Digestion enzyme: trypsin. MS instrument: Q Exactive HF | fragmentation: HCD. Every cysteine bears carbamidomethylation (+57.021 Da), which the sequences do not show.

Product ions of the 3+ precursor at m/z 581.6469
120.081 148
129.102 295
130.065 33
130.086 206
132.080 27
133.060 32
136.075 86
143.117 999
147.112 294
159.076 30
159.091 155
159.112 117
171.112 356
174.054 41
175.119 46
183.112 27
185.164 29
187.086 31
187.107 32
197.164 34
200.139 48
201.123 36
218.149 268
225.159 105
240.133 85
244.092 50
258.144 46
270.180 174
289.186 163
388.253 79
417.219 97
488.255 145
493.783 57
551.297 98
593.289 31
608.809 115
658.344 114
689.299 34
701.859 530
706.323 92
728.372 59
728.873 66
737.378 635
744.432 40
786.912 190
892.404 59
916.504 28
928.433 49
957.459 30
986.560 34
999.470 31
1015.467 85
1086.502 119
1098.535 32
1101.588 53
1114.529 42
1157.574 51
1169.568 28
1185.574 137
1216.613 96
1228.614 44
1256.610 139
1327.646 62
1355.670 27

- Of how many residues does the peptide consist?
  A total of 17 residues.

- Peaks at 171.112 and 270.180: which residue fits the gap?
  The gap is 99.068, which matches valine (V), residue mass 99.068.

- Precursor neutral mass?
  The neutral mass is 1741.919 Da, from (m/z − 1.00728) × 3.

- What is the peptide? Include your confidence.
  GLVASVDDLERAEVAAK - very high

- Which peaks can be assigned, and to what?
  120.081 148 ?
129.102 295 y1-H2O
130.065 33 ?
130.086 206 y1-NH3
132.080 27 ?
133.060 32 ?
136.075 86 ?
143.117 999 a2
147.112 294 y1
159.076 30 AS internal
159.091 155 ?
159.112 117 SV-CO internal
171.112 356 b2
174.054 41 ?
175.119 46 ?
183.112 27 ?
185.164 29 ?
187.086 31 ?
187.107 32 SV internal
197.164 34 ?
200.139 48 y2-H2O
201.123 36 y2-NH3
218.149 268 y2
225.159 105 ?
240.133 85 VAS-H2O internal
244.092 50 ?
258.144 46 VAS internal
270.180 174 b3
289.186 163 y3
388.253 79 y4
417.219 97 ?
488.255 145 ?
493.783 57 y9(2+)
551.297 98 y10(2+)
593.289 31 ?
608.809 115 y11(2+)
658.344 114 y12(2+)
689.299 34 ?
701.859 530 y13(2+)
706.323 92 ?
728.372 59 y14-H2O(2+)
728.873 66 y14-H2O(2+) isotope
737.378 635 y14(2+)
744.432 40 y7
786.912 190 y15(2+)
892.404 59 ?
916.504 28 ?
928.433 49 ?
957.459 30 ?
986.560 34 y9
999.470 31 ?
1015.467 85 ?
1086.502 119 ?
1098.535 32 ?
1101.588 53 y10
1114.529 42 ?
1157.574 51 ?
1169.568 28 ?
1185.574 137 ?
1216.613 96 y11
1228.614 44 ?
1256.610 139 ?
1327.646 62 ?
1355.670 27 b13

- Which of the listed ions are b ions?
  b2, b3 and b13.

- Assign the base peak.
  m/z 143.117 is labelled a2, which refers to the first 2 residues (GL), charge 1+, minus CO.

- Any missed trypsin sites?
  1, namely after R11.

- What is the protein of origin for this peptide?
  Plastid-lipid-associated protein 6, chloroplastic (PAP6, Q9LW57, Arabidopsis thaliana), residues 101 to 117; number of other genes with the same peptide: 2.